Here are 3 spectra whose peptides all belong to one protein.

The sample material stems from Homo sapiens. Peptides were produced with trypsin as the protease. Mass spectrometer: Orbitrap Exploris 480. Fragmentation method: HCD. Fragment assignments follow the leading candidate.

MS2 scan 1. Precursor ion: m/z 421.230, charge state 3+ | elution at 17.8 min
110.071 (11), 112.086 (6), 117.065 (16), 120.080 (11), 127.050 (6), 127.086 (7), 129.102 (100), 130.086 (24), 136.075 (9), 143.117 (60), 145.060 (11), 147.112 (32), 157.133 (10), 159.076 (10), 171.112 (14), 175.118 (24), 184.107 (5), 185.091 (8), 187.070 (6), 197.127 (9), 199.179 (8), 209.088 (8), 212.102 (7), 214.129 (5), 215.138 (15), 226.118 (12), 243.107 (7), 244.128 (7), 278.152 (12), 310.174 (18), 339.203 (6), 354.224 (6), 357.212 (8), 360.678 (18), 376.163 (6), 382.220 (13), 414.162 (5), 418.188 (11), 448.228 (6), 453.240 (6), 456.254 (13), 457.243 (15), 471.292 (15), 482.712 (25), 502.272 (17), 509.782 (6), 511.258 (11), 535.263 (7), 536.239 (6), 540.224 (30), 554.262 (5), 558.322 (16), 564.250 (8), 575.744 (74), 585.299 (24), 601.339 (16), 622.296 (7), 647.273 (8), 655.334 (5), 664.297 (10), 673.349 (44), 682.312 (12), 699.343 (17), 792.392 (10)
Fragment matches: 147.112 -> y1 +K, 278.152 -> y2 +M, 536.239 -> y4 +EE, 664.297 -> y5 +Q, 792.392 -> y6 +K, 453.240 -> y7(2+) +L, 509.782 -> y8(2+) +L, 244.128 -> b2 +DK, 357.212 -> b3 +L, 129.102 -> y1-18, 130.086 -> y1-17, 647.273 -> y5-17, 226.118 -> b2-18, 339.203 -> b3-18
Top candidate: DKLLKQEEMK - confident

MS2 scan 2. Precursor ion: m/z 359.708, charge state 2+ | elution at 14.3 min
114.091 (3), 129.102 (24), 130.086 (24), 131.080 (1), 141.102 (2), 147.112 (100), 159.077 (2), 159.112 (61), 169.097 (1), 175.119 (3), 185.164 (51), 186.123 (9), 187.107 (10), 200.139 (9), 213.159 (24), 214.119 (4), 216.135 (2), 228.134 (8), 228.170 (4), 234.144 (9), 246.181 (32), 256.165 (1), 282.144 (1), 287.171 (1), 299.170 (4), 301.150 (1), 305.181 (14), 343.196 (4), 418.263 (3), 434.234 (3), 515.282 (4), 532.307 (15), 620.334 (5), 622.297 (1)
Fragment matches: 147.112 -> y1 +K, 234.144 -> y2 +S, 305.181 -> y3 +A, 418.263 -> y4 +I, 532.307 -> y5 +N, 187.107 -> b2 +SV, 301.150 -> b3 +N, 129.102 -> y1-18, 130.086 -> y1-17, 216.135 -> y2-18, 287.171 -> y3-18, 515.282 -> y5-17, 169.097 -> b2-18, 159.112 -> a2, 131.080 -> int. AS-28, 159.077 -> int. AS, 186.123 -> int. VN-28, 200.139 -> int. NI-28, 214.119 -> int. VN, 228.134 -> int. NI, 299.170 -> int. NIA
Top candidate: SVNIASK - confident

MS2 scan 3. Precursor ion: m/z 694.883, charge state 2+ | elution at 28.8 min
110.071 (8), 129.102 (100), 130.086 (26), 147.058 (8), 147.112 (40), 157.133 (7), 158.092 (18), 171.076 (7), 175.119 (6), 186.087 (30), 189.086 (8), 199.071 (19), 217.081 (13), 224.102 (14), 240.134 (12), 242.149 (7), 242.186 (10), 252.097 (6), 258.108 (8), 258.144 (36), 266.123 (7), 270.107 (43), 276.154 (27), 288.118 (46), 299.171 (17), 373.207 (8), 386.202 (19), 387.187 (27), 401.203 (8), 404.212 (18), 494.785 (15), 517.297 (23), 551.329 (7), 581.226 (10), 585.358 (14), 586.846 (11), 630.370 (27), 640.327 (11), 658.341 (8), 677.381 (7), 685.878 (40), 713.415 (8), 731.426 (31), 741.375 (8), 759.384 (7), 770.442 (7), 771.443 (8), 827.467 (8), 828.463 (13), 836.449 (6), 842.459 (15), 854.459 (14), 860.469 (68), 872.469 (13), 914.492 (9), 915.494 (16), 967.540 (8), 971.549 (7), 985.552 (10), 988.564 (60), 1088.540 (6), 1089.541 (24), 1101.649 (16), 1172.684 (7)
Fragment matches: 147.112 -> y1 +K, 276.154 -> y2 +E, 404.212 -> y3 +Q, 517.297 -> y4 +L, 731.426 -> y6 +TL, 860.469 -> y7 +E, 988.564 -> y8 +K, 494.785 -> y8(2+), 1101.649 -> y9 +L, 551.329 -> y9(2+), 1172.684 -> y10 +A, 586.846 -> y10(2+), 217.081 -> b2 +ES, 288.118 -> b3 +A, 401.203 -> b4 +L, 658.341 -> b6 +KE, 759.384 -> b7 +T, 872.469 -> b8 +L, 985.552 -> b9 +L, 129.102 -> y1-18, 130.086 -> y1-17, 258.144 -> y2-18, 386.202 -> y3-18, 387.187 -> y3-17, 713.415 -> y6-18, 842.459 -> y7-18, 199.071 -> b2-18, 270.107 -> b3-18, 640.327 -> b6-18, 741.375 -> b7-18, 854.459 -> b8-18, 967.540 -> b9-18, 189.086 -> a2, 373.207 -> a4, 685.878 -> precursor-18(2+), 242.149 -> int. LQ, 242.186 -> int. LK, 258.108 -> int. QE
Top candidate: ESALKETLLQEK - confident

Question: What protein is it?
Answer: Bromodomain adjacent to zinc finger domain protein 1A (BAZ1A, Q9NRL2).